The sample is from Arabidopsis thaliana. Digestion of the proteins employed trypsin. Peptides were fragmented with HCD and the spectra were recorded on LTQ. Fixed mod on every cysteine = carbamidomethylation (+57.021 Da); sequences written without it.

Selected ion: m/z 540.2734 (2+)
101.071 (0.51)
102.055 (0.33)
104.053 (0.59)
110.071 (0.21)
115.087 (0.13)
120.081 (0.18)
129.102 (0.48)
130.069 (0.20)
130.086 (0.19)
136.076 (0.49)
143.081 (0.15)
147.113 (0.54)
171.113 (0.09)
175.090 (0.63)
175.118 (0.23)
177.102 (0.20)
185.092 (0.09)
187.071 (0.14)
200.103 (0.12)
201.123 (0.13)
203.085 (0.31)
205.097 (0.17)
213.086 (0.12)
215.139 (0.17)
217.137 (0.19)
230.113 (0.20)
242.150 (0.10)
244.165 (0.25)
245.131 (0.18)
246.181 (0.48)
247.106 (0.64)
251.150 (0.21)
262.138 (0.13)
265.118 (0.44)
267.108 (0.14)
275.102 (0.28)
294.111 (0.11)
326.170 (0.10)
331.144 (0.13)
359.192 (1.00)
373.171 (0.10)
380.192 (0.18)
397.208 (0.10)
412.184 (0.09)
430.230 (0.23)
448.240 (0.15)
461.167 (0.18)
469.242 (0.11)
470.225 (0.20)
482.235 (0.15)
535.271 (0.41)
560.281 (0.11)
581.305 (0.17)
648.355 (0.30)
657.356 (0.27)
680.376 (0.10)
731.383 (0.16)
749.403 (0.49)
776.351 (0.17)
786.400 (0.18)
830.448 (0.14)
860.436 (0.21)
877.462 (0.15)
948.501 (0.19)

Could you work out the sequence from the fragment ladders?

The precursor has m/z 540.2734 and charge 2+, which gives a neutral mass of 1078.532 Da.

y fragments, read from the C-terminus, starting with one water and one proton (19.018):
y1 147.113: +128.095 = K
y2 246.181: +99.068 = V
y4 448.240: +202.059 = a mass that would fit A + M, or D + S
y5 535.271: +87.031 = S
y6 648.355: +113.084 = L/I
y7 749.403: +101.048 = T
y8 877.462: +128.059 = Q
y9 948.501: +71.039 = A
Whole peptide (MH+) minus the last y ion: 131.04 = M

b series, N-terminal residue first, counted from a proton (1.007):
b2 203.085: +202.078 = a mass that would fit A + M, or D + S, or T + T
b3 331.144: +128.059 = Q

Partial sequence: MAQTLS<gap 202.059>VK. L is written for L/I.

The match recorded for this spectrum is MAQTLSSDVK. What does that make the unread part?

SD accounts for the 202.059 gap (calc. 202.059).
Peptide mass: 1078.533 Da (calculated).

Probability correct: 99%
Annotated peaks: 147.11 y1, 246.18 y2, 448.24 y4, 535.27 y5, 648.36 y6, 749.40 y7, 877.46 y8, 948.50 y9, 203.09 b2, 331.14 b3, 129.10 y1-H2O, 130.09 y1-NH3, 430.23 y4-H2O, 860.44 y8-NH3, 175.09 a2, 101.07 immonium Q, 104.05 immonium M